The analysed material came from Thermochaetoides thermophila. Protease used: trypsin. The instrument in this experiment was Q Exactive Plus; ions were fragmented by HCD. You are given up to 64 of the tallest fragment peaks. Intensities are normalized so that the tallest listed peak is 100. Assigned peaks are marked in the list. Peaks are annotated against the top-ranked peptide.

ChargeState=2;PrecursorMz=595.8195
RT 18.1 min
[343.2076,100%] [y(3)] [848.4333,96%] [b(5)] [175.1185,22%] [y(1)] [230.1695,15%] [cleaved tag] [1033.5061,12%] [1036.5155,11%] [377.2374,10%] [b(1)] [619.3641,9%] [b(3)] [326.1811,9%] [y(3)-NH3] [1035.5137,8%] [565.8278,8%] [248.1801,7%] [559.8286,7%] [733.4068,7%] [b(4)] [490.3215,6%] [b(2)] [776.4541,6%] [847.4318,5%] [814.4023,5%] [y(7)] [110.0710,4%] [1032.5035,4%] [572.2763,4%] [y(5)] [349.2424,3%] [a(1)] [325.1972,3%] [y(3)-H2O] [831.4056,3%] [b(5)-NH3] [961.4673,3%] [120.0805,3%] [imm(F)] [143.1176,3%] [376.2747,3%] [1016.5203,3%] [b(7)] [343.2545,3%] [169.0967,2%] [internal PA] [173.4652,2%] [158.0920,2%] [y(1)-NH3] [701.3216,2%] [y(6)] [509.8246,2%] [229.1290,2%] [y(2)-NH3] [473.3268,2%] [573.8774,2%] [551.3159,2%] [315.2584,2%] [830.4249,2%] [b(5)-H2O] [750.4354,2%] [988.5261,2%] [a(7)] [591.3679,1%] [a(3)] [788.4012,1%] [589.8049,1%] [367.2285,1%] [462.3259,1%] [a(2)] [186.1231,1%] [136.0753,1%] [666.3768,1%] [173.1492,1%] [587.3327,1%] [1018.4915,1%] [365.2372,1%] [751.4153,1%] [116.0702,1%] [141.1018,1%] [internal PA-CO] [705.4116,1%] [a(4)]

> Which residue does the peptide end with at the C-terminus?
It is arginine (R).

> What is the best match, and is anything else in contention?
* [+229.1629]-FLENDPAR: 0.99

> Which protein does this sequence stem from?
Mitochondrial inner membrane protease ATP23 (CTHT_0022430, G0S437, Chaetomium thermophilum), residues 30 to 37.

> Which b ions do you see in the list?
b1, b2, b3, b4, b5 and b7.

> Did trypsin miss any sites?
Count: 0.

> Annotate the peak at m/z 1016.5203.
m/z 1016.5203, ion b(7), the first 7 residues (FLENDPA), charge 1+.